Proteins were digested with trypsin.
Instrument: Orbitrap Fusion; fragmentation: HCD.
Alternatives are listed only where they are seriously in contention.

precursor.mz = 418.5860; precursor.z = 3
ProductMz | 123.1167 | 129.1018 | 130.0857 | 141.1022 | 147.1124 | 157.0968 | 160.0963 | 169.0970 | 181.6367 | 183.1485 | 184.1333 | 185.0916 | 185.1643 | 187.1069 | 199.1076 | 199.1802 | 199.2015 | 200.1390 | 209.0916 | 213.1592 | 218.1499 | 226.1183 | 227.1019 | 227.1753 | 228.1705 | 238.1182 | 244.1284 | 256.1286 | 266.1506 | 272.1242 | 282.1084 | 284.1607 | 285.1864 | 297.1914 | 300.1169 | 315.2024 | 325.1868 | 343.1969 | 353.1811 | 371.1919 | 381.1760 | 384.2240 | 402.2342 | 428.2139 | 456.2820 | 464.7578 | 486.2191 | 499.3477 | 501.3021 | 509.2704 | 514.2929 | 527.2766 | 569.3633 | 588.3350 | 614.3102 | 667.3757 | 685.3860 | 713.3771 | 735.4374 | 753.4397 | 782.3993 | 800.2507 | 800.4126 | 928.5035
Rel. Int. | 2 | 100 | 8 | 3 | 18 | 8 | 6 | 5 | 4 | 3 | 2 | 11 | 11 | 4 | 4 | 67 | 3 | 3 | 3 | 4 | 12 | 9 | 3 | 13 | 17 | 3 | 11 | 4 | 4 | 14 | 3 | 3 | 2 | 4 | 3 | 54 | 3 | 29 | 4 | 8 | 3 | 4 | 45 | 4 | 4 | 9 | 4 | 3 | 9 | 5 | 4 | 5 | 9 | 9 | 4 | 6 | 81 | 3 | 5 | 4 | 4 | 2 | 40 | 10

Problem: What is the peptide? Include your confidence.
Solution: LIVKDPSVSPAK - 99%

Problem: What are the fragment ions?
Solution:
129.1018  y1-H2O
130.0857  y1-NH3
141.1022  int PA-CO
147.1124  y1
157.0968  int PS-CO
169.0970  int PA
185.0916  int PS
185.1643  int IV-CO
187.1069  int SV
199.1802  a2
200.1390  y2-H2O
213.1592  int IV
218.1499  y2
227.1753  b2
228.1705  int VK
238.1182  int SPA-H2O
244.1284  int KD
256.1286  int SPA
266.1506  int PSV-H2O
282.1084  int DPS-H2O
284.1607  int PSV
285.1864  b5^2
297.1914  y3-H2O
300.1169  int DPS
315.2024  y3
343.1969  y7^2
371.1919  int PSVS
384.2240  y4-H2O
402.2342  y4
428.2139  int KDPS
456.2820  int IVKD
464.7578  y9^2
501.3021  y5
514.2929  y10^2
569.3633  b5
588.3350  y6
667.3757  y7-H2O
685.3860  y7
735.4374  b7-H2O
782.3993  y8-H2O
800.4126  y8
928.5035  y9

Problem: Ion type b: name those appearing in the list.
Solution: b2 and b5.

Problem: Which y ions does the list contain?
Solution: y1, y2, y3, y4, y5, y6, y7, y8, y9 and y10.

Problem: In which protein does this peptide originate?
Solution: Chlorophyllase-1 (CLH1, O22527), residues 298 to 309 (shared; other genes: 2).

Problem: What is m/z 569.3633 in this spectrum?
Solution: That's b5 at m/z 569.3633, in other words the first 5 residues (LIVKD), charge 1+.